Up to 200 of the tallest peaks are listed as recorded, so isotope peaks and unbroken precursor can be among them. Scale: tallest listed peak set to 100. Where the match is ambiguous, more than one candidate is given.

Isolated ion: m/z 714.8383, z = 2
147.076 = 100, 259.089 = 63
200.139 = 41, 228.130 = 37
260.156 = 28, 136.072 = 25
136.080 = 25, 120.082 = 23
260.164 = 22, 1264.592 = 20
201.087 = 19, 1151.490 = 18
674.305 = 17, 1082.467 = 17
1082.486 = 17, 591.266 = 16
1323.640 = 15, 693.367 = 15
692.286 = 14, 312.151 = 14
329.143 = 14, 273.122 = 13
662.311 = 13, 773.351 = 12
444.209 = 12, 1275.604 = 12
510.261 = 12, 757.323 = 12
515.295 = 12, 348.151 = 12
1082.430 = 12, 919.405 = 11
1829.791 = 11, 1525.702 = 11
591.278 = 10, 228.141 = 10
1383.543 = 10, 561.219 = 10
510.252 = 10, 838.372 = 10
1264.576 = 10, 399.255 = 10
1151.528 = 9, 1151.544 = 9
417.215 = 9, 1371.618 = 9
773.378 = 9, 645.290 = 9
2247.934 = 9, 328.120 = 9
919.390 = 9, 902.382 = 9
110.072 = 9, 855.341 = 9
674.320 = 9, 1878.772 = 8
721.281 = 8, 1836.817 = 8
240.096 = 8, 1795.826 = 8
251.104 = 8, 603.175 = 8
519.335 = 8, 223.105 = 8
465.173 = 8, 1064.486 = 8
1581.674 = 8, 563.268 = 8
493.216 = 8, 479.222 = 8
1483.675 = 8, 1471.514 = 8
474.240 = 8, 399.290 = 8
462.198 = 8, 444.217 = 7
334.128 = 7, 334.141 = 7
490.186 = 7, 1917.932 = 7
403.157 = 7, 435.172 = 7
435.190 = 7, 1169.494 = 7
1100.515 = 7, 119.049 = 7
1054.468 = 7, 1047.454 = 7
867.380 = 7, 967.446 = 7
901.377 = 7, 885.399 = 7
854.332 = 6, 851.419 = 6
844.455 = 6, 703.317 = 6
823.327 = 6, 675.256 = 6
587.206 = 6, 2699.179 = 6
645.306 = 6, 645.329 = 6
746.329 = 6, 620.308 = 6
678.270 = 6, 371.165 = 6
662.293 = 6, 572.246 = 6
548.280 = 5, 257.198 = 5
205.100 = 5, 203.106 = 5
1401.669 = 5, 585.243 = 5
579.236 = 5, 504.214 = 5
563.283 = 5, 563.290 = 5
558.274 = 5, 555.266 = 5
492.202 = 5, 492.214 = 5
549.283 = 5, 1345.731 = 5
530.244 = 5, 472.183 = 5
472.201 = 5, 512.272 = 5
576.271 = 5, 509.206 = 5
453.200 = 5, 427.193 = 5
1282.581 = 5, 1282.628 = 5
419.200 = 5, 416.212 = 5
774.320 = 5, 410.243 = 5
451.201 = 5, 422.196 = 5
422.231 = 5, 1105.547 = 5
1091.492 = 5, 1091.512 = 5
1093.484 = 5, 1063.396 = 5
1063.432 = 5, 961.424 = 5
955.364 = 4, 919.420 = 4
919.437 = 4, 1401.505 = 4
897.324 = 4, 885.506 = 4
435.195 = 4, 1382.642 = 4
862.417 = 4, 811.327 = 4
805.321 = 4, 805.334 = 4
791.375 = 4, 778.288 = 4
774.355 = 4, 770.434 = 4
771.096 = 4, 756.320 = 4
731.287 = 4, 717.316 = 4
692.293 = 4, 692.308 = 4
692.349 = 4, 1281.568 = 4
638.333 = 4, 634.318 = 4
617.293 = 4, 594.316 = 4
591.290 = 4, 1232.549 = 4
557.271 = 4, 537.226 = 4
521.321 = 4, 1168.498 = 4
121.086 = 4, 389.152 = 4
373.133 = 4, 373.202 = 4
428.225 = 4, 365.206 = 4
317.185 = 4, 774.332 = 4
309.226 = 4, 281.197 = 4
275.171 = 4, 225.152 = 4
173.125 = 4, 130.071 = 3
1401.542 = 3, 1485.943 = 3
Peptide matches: {"NLTDFAEQYSIQ": 0.99}
Mods: none | Molecular formula: C63H93N15O23 | Taxon: Homo sapiens | Precursor neutral mass: 1427.662 Da | Stretches of unproven order: N1-L2, T3-D4, E7-Q8
Fragment ions:
- 120.082: Imm-F
- 121.086: Imm-F 13C
- 147.076: y1
- 200.139: a2
- 228.130: b2
- 260.164: y2
- 312.151: b3-NH3
- 329.143: internal AEQ
- 334.141: internal DFA
- 348.151: internal FAE
- 416.212: a4
- 444.209: b4
- 510.252: y4
- 563.283: a5
- 591.278: b5
- 620.308: y5-H2O
- 634.318: a6
- 645.290: b6-NH3
- 662.311: b6
- 773.351: b7-H2O
- 774.332: b7-NH3
- 902.382: b8-NH3
- 919.405: b8
- 967.446: y8-H2O
- 1064.486: b9-H2O
- 1082.486: b9
- 1151.490: b10-H2O
- 1169.494: b10
- 1264.592: b11-H2O
- 1282.581: b11

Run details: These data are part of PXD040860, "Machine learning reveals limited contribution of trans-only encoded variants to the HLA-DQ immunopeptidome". The sample was obtained from Homo sapiens. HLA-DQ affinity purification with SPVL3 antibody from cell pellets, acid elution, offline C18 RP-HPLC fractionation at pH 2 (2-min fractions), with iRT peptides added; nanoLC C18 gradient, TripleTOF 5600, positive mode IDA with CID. Sample conditions: run type: fraction series; strain: IHW09061; material: HLA-homozygous B lymphoblastoid cells; medium: RPMI with 15% fetal bovine serum and sodium pyruvate; extract: HLA-DQ-bound peptides (SPVL3 antibody affinity eluate); fraction: RP-HPLC fraction 23. The workflow contained no protease digestion step. Data were collected on TripleTOF 5600.